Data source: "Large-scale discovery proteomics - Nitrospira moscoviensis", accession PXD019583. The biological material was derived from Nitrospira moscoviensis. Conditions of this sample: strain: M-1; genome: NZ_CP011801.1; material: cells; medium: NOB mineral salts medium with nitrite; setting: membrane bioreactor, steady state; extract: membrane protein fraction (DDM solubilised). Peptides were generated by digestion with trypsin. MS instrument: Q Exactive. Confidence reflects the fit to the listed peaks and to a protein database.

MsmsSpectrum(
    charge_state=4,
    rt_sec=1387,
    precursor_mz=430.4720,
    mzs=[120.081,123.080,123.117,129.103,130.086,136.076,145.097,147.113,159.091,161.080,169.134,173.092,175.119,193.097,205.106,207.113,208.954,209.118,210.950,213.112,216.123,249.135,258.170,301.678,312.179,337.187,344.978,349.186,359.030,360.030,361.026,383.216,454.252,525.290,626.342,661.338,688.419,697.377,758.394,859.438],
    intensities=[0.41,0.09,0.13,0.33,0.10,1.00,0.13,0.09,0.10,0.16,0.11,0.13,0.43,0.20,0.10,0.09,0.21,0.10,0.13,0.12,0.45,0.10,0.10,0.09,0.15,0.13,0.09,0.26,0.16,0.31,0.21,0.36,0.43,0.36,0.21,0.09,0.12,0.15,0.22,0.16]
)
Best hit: TPDRLFEYATAAAHR (confident, 99%)
PTMs: none
Monoisotopic mass: 1717.8536 Da
Error: +3.1 ppm
Matched intensity: 47%
Bond coverage: 8 of 14
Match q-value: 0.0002
Protein's organism: Nitrospira moscoviensis
Precursor neutral mass: 1717.859 Da
Order not fixed by the main ion series: T1-E7
Fragment matches: 120.081 Imm-F | 136.076 Imm-Y | 145.097 int. AT-CO | 173.092 int. AT | 175.119 y1 | 312.179 y2 | 383.216 y3 | 454.252 y4 | 525.290 y5 | 626.342 y6 | 697.377 y7 | 859.438 b7